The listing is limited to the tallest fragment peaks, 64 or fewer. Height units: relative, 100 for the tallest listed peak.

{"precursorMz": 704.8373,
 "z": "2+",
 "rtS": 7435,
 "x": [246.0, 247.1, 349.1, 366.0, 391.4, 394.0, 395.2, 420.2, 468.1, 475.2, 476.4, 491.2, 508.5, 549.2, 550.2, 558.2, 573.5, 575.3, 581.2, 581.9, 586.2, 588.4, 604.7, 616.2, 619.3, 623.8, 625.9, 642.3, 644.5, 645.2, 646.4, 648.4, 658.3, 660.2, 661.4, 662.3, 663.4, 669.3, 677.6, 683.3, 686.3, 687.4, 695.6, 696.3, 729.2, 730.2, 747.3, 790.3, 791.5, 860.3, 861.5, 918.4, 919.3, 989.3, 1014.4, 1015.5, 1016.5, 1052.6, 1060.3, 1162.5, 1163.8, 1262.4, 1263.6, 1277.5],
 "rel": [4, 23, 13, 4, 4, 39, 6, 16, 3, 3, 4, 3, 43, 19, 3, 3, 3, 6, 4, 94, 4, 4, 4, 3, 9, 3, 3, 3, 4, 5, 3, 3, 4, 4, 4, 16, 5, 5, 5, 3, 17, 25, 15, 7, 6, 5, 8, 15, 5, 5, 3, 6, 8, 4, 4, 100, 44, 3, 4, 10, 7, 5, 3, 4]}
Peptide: MDFPQQLEACVK
How sure: almost certain
Next best: none close
Modifications: none | Elemental formula: C61H97N15O19S2 | Calculated mass: 1407.6527 Da | Bonds covered: 11 of 11 | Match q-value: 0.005 | Measured neutral mass: 1407.660 Da | Residues the ladder does not order: none
Explained peaks: 1015.5 y9, 581.9 y10 2+, 1016.5 y9 13C, 508.5 y9 2+, 394.0 b3, 247.1 b2, 549.2 y5, 420.2 y4, 662.3 y6, 790.3 y7, 695.6 prec-H2O 2+, 349.1 y3, 1162.5 y10, 619.3 b5, 747.3 b6, 395.2 b3 13C, 729.2 b6-H2O, 918.4 y8, 860.3 b7, 663.4 y6 13C, 645.2 y6-NH3, 1262.4 b11, 791.5 y7 13C, 989.3 b8, 246.0 y2, 1277.5 y11, 366.0 a3, 1060.3 b9, 491.2 b4, 1263.6 b11 13C, 550.2 y5 13C

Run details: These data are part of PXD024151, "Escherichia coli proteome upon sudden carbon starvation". The biological source of the sample is Escherichia coli. The study compares the proteome of Escherichia coli in exponential growth in LB with cells that were suddenly shifted to carbon-free M9 salts for 4 hours. Each condition has two biological replicates, analysed label-free. The sample: material: cells. Digestion: trypsin. Instrument = LTQ Orbitrap Elite; fragmentation = CID. The fragment scans are low resolution (about ±0.5 m/z).